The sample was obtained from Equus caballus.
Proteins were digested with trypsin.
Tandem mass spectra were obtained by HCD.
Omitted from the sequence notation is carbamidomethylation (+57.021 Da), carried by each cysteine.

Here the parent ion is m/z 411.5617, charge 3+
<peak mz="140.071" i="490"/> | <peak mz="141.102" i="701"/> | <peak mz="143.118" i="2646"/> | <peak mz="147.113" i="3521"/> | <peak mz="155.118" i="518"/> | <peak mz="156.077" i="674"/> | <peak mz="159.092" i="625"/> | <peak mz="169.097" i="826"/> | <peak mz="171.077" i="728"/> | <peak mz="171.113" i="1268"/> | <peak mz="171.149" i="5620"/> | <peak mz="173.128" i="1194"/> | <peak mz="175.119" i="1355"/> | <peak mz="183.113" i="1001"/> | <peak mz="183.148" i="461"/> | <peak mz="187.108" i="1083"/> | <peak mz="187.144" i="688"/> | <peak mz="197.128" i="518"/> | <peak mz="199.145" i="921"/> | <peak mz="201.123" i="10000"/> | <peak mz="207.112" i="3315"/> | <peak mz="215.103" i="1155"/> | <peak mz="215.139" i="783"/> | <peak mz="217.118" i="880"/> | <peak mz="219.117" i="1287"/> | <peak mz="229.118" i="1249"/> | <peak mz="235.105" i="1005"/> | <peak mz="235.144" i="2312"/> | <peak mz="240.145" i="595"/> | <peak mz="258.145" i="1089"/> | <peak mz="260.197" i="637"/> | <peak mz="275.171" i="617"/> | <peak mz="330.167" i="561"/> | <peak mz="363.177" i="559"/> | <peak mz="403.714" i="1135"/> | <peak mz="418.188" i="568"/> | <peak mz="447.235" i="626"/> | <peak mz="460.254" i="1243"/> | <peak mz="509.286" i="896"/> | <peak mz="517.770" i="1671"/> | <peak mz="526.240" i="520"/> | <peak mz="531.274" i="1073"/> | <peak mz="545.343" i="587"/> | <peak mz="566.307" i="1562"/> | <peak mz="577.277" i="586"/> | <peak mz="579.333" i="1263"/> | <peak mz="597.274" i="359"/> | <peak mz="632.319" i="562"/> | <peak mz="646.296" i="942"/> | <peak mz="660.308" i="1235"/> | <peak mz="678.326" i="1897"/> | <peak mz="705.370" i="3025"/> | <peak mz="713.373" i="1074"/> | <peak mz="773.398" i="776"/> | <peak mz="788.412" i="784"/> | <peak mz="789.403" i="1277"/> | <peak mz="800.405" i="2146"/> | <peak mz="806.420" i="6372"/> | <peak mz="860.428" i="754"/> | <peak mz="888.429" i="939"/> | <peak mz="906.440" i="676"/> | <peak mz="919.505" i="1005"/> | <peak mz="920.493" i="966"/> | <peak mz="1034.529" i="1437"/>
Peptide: VVDLTCRLEK
Confidence: 0.99
PTMs: only the fixed ones | Formula: C52H93N15O17S | Matched intensity: 34% | Cleavages seen: 6 of 9 | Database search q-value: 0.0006 | Order taken from the database: R7-E9
Explained peaks:
147.113: y1
171.149: a2
199.145: b2
258.145: y2-H2O
330.167: internal-DLT
403.714: y6++
418.188: internal-TCR
460.254: y7++
517.770: y8++
531.274: internal-LTCR
545.343: y4
705.370: y5
788.412: y6-H2O
806.420: y6
919.505: y7
1034.529: y8